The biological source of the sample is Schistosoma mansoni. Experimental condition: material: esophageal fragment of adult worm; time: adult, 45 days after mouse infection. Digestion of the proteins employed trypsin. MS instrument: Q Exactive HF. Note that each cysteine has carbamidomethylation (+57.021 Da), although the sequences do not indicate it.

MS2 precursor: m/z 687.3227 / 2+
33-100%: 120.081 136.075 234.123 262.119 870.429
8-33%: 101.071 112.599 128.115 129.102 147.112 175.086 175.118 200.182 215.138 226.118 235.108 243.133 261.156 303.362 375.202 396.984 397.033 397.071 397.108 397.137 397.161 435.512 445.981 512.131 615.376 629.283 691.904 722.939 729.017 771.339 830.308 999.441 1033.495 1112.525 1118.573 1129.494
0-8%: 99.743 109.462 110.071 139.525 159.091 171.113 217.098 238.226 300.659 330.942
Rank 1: NFIEVMTDYNK [99%]
Modified residues: none
Molecular formula: C61H92N14O20S
Calculated monoisotopic mass: 1372.6333 Da
Explained intensity: 41%
Bonds covered: 5 of 10
Neutral mass: 1372.631 Da
Order not fixed by the main ion series: N1-F2, E4-V5, M6-Y9
Peak identities: 120.081 is imm(F) | 129.102 is y1-H2O | 136.075 is imm(Y) | 147.112 is y1 | 234.123 is a2 | 261.156 is y2 | 262.119 is b2 | 375.202 is b3 | 771.339 is y6 | 999.441 is y8 | 1112.525 is y9